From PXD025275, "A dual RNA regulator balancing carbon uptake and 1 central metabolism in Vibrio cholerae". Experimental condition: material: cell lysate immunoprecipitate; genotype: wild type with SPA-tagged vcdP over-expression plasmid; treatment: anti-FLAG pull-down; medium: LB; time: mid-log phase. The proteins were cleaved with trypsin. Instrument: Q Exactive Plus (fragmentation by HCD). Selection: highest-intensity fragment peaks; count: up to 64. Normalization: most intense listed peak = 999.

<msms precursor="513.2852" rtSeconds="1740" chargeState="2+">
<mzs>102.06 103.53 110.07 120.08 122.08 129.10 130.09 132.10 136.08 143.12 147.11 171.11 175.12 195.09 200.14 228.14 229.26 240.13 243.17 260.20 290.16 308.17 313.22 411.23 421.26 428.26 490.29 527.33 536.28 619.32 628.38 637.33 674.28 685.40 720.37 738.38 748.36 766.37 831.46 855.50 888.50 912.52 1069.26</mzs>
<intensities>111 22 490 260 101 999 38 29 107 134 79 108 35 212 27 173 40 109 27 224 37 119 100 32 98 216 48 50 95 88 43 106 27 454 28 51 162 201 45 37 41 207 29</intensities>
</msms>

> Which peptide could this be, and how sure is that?
HGILDTEKL (firm)

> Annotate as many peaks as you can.
immonium E	102.06
immonium H	110.07
y1	132.10
b2	195.09
y2-NH3	243.17
y2	260.20
b3-H2O	290.16
b3	308.17
b4	421.26
y4	490.29
b5	536.28
b6-H2O	619.32
b6	637.33
a7	738.38
b7-H2O	748.36
b7	766.37
y8	888.50

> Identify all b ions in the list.
b2, b3, b4, b5, b6 and b7.